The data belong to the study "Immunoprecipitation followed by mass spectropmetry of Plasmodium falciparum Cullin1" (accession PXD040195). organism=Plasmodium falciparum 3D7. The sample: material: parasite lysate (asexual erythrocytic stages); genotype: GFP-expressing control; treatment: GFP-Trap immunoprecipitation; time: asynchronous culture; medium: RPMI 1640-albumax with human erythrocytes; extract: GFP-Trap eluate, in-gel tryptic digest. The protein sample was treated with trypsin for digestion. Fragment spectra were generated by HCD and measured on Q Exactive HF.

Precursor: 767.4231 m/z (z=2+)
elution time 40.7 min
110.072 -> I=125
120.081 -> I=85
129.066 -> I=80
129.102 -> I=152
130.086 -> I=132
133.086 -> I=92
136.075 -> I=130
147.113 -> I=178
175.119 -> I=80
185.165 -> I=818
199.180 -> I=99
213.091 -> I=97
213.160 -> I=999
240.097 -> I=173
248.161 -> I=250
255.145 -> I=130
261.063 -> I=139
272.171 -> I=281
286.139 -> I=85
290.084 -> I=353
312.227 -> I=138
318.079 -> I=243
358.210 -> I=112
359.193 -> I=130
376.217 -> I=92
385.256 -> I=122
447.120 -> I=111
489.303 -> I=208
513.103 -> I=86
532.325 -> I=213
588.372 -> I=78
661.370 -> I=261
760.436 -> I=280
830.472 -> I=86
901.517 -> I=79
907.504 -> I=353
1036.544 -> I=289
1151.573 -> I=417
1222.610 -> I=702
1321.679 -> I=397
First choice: VLVADEFVEFLPR - 0.99
Molecular formula: C73H112N16O20
Calculated monoisotopic mass: 1532.8239 Da
Error: +5.1 ppm
Precursor neutral mass: 1532.832 Da
Assigned peaks: 120.081 [immonium F]; 175.119 [y_1+]; 185.165 [a_2+]; 213.160 [b_2+]; 255.145 [y_2-NH3+]; 272.171 [y_2+]; 286.139 [int(VAD)]; 312.227 [b_3+]; 358.210 [int(FLP)]; 385.256 [y_3+]; 532.325 [y_4+]; 661.370 [y_5+]; 760.436 [y_6+]; 907.504 [y_7+]; 1036.544 [y_8+]; 1151.573 [y_9+]; 1222.610 [y_10+]; 1321.679 [y_11+]